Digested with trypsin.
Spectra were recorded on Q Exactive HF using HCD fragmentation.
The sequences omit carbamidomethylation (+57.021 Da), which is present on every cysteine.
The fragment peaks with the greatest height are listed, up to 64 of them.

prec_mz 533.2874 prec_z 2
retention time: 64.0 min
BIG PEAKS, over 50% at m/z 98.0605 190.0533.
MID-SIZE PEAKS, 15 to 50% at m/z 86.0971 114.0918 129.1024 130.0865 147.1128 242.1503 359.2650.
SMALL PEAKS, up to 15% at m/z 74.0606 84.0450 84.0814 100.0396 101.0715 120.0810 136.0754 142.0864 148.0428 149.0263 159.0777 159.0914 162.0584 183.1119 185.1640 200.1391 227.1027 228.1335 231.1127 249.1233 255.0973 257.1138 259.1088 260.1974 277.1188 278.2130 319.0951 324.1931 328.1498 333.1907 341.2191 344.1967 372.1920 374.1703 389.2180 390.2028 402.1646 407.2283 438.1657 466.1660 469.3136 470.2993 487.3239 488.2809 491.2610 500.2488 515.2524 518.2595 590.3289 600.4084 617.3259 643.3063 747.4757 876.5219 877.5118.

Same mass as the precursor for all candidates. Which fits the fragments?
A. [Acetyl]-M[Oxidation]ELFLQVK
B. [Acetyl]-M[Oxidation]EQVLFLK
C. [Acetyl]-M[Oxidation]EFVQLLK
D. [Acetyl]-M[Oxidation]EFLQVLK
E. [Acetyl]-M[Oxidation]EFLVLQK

Option D.

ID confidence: very strong
Fragment matches: Imm-E-H2O (84.0450), Imm-K-NH3 (84.0814), Imm-L/I (86.0971), Imm-Q (101.0715), Imm-F (120.0810), y1-H2O (129.1024), y1-NH3 (130.0865), y1 (147.1128), a1 (162.0584), b1 (190.0533), QV-CO internal (200.1391), QV internal (228.1335), LQ internal (242.1503), EF-CO internal (249.1233), b2-CH4SO (255.0973), EF-H2O internal (259.1088), y2 (260.1974), EF internal (277.1188), b2 (319.0951), LQV internal (341.2191), y3 (359.2650), EFL-H2O internal (372.1920), FLQ internal (389.2180), EFL internal (390.2028), b3-CH4SO (402.1646), a3 (438.1657), b3 (466.1660), y4-H2O (469.3136), y4-NH3 (470.2993), y4 (487.3239), b4-CH4SO (515.2524), EFLQ internal (518.2595), y5 (600.4084), b5-CH4SO (643.3063), y6 (747.4757), y7 (876.5219)